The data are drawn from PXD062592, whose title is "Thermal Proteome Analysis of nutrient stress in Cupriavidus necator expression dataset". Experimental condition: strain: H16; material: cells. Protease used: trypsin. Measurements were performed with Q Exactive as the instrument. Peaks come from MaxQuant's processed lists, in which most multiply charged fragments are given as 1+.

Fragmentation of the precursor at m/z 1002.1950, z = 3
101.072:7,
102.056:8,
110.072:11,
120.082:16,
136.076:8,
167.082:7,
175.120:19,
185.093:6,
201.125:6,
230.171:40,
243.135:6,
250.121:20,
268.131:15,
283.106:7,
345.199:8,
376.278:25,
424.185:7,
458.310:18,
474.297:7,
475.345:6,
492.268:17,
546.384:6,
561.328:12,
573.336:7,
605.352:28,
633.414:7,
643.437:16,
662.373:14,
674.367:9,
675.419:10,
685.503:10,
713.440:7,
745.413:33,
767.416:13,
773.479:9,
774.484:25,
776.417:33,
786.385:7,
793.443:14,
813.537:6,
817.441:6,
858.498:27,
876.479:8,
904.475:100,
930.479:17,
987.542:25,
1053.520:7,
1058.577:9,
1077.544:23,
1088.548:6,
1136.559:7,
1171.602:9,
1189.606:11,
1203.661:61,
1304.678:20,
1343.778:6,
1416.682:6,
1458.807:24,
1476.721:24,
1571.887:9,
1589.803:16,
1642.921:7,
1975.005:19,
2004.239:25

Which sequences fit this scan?
  [TMT6plex]-DFIGNQPSTLILGDNIFYGHDLVAR [firm, 99%]

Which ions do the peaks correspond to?
imm Q = 101.072 | imm H = 110.072 | imm F = 120.082 | imm Y = 136.076 | internal-PS-H2O = 167.082 | y1 = 175.120 | internal-PS = 185.093 | intact tag = 230.171 | b1 = 345.199 | y4 = 458.310 | b2 = 492.268 | y5 = 573.336 | b3 = 605.352 | b4 = 662.373 | y7 = 767.416 | b5 = 776.417 | a6 = 876.479 | b6 = 904.475 | y8 = 930.479 | y9 = 1077.544 | b8 = 1088.548 | b9-H2O = 1171.602 | b9 = 1189.606 | y11 = 1304.678 | y13 = 1476.721 | y14 = 1589.803

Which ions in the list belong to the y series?
y1, y4, y5, y7, y8, y9, y11, y13 and y14.